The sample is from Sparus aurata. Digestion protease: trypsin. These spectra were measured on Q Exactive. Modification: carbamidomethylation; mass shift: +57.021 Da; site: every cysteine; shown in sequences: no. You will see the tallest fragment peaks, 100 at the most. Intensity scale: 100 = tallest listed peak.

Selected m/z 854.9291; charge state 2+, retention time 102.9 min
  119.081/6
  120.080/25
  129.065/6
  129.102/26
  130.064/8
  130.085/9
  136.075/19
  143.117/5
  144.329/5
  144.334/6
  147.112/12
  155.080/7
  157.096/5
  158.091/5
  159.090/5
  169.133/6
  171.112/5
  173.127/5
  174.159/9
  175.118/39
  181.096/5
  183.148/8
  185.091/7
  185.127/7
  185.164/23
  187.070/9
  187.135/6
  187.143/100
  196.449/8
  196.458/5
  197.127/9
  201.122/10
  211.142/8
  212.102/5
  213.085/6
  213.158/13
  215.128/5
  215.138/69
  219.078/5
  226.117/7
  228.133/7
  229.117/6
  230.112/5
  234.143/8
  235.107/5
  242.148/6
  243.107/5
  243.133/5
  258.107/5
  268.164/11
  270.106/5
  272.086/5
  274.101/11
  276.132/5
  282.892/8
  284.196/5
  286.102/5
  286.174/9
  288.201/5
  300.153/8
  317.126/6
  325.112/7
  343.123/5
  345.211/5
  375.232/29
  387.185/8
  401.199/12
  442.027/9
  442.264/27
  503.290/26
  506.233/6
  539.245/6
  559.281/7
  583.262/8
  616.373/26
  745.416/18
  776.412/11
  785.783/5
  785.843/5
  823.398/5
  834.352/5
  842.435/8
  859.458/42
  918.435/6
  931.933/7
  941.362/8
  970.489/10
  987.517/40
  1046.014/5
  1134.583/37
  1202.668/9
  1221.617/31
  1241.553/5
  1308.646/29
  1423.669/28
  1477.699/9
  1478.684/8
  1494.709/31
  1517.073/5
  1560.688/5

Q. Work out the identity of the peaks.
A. 120.08 [imm. F], 158.09 [y(1)-NH3], 173.13 [SI-CO internal], 175.12 [y(1)], 185.13 [LA internal], 187.07 [AD internal], 187.14 [a(2)], 197.13 [b(2)-H2O], 201.12 [SI internal], 215.14 [b(2)], 235.11 [SF internal], 242.15 [IQ internal], 243.11 [QN internal], 243.13 [EI internal], 268.16 [b(3)-H2O], 274.10 [ADS internal], 276.13 [FQ internal], 286.17 [b(3)], 288.20 [y(2)], 300.15 [LAD internal], 375.23 [y(3)], 387.19 [LADS internal], 401.20 [b(4)], 442.26 [IQSI internal], 503.29 [y(4)], 559.28 [y(9)-NH3^2], 616.37 [y(5)], 745.42 [y(6)], 842.44 [y(7)-NH3], 859.46 [y(7)], 970.49 [y(8)-NH3], 987.52 [y(8)], 1134.58 [y(9)], 1221.62 [y(10)], 1308.65 [y(11)], 1423.67 [y(12)], 1494.71 [y(13)]

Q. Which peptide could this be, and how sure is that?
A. TLADSSFQNEIQSIR [high]

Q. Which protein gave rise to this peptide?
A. FERM domain containing kindlin 3b (FERMT3, A0A671WZX9), residues 460 to 474.